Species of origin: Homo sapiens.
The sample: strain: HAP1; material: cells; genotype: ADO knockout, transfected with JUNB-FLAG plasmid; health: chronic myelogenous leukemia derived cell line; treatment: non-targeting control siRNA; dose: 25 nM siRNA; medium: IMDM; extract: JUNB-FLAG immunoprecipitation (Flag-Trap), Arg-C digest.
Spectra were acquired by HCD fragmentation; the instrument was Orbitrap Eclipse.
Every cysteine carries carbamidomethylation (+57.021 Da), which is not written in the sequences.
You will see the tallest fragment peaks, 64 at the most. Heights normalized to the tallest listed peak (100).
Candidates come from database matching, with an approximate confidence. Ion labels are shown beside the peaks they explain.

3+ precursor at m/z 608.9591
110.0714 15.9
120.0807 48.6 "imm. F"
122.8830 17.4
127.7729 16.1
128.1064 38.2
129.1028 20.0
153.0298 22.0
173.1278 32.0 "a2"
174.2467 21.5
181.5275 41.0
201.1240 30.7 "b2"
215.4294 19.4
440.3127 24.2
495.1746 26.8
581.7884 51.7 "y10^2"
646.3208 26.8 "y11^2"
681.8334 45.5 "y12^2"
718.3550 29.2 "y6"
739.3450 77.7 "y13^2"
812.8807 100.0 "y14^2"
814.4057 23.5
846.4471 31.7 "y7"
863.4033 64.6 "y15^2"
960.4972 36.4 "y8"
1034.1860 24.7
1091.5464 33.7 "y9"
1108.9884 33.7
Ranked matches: {"VTFDAEAMNKESPMVR": "secure, 99%"}
Mods: none
Monoisotopic mass: 1823.8546 Da
Precursor error: +0.5 ppm
Bonds covered: 10 of 15
Protein: Telomerase-binding protein EST1A (SMG6, Q86US8)
Position in protein: 352-367
Organism: Homo sapiens
Observed mass: 1823.855 Da
Residues whose order the peaks leave open: E11-R16